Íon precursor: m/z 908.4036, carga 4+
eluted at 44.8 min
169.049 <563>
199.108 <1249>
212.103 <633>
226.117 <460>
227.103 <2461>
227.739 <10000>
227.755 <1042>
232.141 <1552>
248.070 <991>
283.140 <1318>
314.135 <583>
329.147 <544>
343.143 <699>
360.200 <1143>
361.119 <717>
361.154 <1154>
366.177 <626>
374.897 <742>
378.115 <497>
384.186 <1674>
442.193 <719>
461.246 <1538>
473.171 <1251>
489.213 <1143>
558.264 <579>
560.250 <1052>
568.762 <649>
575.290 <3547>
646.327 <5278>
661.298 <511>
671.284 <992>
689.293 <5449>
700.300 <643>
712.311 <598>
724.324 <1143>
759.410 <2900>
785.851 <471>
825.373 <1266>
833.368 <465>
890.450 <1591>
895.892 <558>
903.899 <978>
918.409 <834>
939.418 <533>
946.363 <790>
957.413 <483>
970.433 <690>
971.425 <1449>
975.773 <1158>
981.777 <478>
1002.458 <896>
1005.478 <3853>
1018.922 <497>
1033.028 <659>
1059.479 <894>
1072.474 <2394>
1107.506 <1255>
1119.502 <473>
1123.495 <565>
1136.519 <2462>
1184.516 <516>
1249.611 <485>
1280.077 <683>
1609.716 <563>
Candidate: C[+57.0215]SLQAEPGQTPESQGGPAPEMDNLMDMLANTQGR (confidence 0.99)
Molecular formula: C146H236N44O56S4 | Monoisotopic mass: 3629.5855 Da | Backbone bonds with an ion: 22 of 33 | Observed mass: 3629.585 Da | Order not fixed by the main ion series: C1-S2, P7-Q9, P11-S13, P17-A18, P19-E20, M21-N23, G33-R34
Fragment matches:
y2 232.141
y3 360.200
y4 461.246
y5 575.290
y6 646.327
y7 759.410
y8 890.450
y9 1005.478
y10 1136.519
y10++ 568.762
y11 1249.611
y14 1609.716
y16++ 918.409
y18++ 1002.458
y20++ 1059.479
y21++ 1123.495
y24++ 1280.077
b2 248.070
b3 361.154
b4 489.213
b5 560.250
b6 689.293
b9 971.425
b10 1072.474
y5-NH3 558.264
y10-NH3 1119.502
b3-H2O 343.143
b6-H2O 671.284
a6 661.298
prec-H2O++++ 903.899
int(TP) 199.108
int(GGP) 212.103
int(GPA) 226.117
int(EP) 227.103
int(PGQ) 283.140
int(PES) 314.135
int(QAE) 329.147
int(MDN) 361.119
int(MDM) 378.115
int(PGQT) 384.186
int(PESQ) 442.193
int(PEMD) 473.171
int(PEMDNL) 700.300

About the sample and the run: The protein sample was treated with trypsin for digestion. Precursors were fragmented using HCD.